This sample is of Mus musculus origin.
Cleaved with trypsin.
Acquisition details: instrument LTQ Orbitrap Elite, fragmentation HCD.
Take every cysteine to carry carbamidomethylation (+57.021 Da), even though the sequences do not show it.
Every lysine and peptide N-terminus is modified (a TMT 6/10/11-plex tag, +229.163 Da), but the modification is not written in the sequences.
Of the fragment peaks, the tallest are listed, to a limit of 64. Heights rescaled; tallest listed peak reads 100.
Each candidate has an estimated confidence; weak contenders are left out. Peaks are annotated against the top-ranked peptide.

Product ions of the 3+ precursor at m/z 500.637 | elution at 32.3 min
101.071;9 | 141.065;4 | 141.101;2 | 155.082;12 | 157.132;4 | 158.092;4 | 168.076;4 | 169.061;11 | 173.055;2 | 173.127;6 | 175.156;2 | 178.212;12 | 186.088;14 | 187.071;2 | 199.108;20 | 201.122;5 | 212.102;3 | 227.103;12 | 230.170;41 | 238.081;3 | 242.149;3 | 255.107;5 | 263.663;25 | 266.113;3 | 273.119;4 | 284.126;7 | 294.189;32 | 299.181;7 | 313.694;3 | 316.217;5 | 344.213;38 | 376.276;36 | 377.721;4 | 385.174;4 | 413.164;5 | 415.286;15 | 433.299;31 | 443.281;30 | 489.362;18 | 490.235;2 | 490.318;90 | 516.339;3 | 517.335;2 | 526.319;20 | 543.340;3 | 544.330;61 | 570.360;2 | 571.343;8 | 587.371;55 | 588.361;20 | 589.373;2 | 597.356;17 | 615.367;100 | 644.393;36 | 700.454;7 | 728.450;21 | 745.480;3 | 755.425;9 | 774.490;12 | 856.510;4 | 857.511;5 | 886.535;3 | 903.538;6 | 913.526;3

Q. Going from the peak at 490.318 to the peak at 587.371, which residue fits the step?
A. Gap 97.053: proline (P), residue mass 97.053.

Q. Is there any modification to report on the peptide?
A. Nope.

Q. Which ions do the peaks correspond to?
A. 101.071 -> imm Q, 155.082 -> internal GP, 158.092 -> internal QG-CO, 173.127 -> internal VT-CO, 186.088 -> internal QG, 201.122 -> internal VT, 212.102 -> internal GPG, 230.170 -> cleaved tag, 242.149 -> internal IQ, 294.189 -> y4^2, 316.217 -> a1, 344.213 -> b1, 376.276 -> y1, 415.286 -> a2, 433.299 -> y2, 443.281 -> b2, 490.318 -> y3, 516.339 -> a3, 526.319 -> b3-H2O, 544.330 -> b3, 587.371 -> y4, 597.356 -> b4-H2O, 615.367 -> b4, 644.393 -> y5, 700.454 -> a5, 728.450 -> b5, 755.425 -> y6-NH3, 856.510 -> b6, 913.526 -> b7

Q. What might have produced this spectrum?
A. NVTAIQGPGGK, secure

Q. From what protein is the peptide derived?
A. Isocitrate dehydrogenase [NAD] subunit alpha, mitochondrial (Idh3a, Q9D6R2), residues 67 to 77.

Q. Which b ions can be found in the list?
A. b1, b2, b3, b4, b5, b6 and b7.

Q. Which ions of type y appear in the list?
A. y1, y2, y3, y4 and y5.